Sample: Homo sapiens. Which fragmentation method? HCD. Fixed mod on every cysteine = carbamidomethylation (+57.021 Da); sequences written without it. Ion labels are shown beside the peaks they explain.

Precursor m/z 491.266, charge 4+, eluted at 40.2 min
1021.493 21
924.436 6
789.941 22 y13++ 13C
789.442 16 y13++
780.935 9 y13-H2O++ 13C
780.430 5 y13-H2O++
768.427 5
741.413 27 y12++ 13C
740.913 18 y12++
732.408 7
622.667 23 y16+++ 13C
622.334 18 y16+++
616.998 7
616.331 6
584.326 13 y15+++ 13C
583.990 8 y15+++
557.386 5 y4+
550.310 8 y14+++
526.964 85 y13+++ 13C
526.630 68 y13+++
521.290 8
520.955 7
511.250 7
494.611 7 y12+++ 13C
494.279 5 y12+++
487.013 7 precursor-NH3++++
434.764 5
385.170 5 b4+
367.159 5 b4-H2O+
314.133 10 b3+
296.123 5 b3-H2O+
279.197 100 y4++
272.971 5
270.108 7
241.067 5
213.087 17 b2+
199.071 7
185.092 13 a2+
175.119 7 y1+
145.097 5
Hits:
#1 PDTAPPSERPLEDLRLR, fairly high
Calculated monoisotopic mass: 1961.0330 Da; Share of listed intensity explained: 83%; Bonds covered: 7 of 16; Source protein: Reticulon-2 (RTN2, O75298); Organism: Homo sapiens; Stretches of unproven order: P6-D13, L14-L16